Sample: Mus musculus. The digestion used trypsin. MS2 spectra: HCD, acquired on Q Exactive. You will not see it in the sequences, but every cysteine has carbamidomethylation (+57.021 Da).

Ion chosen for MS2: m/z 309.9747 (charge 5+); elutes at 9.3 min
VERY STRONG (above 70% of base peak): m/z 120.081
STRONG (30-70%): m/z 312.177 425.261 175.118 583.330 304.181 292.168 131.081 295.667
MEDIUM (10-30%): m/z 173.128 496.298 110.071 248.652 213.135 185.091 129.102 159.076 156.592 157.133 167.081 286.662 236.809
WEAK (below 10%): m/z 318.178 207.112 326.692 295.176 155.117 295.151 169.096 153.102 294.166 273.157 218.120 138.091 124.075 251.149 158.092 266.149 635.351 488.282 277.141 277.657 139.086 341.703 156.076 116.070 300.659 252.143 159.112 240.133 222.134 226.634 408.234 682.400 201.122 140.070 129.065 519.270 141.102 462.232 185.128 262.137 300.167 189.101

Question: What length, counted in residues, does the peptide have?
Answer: 14 residues long.

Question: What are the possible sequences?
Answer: KKGSSFQTVSALHR
P(correct): 0.99

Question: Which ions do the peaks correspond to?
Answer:
Imm-F 120.08
y2 312.18
y3 425.26
y1 175.12
y5 583.33
y5²⁺ 292.17
internal-SA-CO 131.08
internal-TV-CO 173.13
y4 496.30
Imm-H 110.07
y4²⁺ 248.65
y3²⁺ 213.14
b2²⁺ 129.10
internal-SA 159.08
y2²⁺ 156.59
internal-AL-CO 157.13
b6²⁺ 318.18
y2-NH3 295.15
y2-H2O 294.17
internal-KGS 273.16
internal-LH 251.15
y1-NH3 158.09
b6 635.35
b5 488.28
y6²⁺ 341.70
y3-NH3 408.23
y6 682.40
internal-TV 201.12
internal-AL 185.13

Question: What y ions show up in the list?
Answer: y1, y2, y3, y4, y5 and y6.

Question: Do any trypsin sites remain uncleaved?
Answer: Yes, 2; the enzyme did not cut after K1 and K2.

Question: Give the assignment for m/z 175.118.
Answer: m/z 175.118 is identified as y1, representing the last residue (R), charge 1+.

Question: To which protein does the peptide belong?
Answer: Myosin-6 (Myh6, Q02566), residues 641 to 654; the same sequence is also encoded elsewhere (other genes: 1).